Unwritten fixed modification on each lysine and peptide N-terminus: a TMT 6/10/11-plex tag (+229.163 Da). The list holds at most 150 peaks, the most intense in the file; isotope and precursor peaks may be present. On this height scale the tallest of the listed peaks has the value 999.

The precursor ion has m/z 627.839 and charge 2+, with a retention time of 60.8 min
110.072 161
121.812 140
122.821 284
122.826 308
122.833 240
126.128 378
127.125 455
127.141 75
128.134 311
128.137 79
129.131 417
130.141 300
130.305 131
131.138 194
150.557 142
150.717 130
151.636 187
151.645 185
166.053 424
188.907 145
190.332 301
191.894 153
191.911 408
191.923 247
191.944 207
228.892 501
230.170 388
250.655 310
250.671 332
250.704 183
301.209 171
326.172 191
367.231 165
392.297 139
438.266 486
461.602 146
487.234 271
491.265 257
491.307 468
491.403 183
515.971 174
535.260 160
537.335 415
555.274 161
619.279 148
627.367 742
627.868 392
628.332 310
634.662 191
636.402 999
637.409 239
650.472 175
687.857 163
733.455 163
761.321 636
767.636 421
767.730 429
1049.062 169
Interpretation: AHVVPIDQM(+15.99)
Probability: 0.98
PTMs: oxidation on M9
Elemental formula: C52[13C]4H92N13[15N]O16S
Explained intensity: 38%
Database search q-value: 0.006
Source protein: PTS system mannose-specific EIIAB component (manX, A0A0D6U8M1)
Species: Lacticaseibacillus rhamnosus
Neutral mass: 1253.663 Da
Order not fixed by the main ion series: I6-Q8
Peaks accounted for:
636.402 → b(4)
438.266 → b(2)
127.125 → tag reporter
166.053 → y(1)
129.131 → tag reporter
537.335 → b(3)
230.170 → whole tag
126.128 → tag reporter
128.134 → tag reporter
130.141 → tag reporter
637.409 → b(4) 13C
131.138 → tag reporter
326.172 → PID internal
301.209 → b(1)
367.231 → b(5)²⁺
733.455 → b(5)
110.072 → Imm-H
555.274 → y(5)-CH4SO
619.279 → y(5)
128.137 → tag reporter

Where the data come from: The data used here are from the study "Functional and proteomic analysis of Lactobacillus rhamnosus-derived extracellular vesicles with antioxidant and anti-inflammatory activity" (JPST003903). Biological source: Lacticaseibacillus rhamnosus. For digestion, trypsin was used. Fragmentation was done with HCD.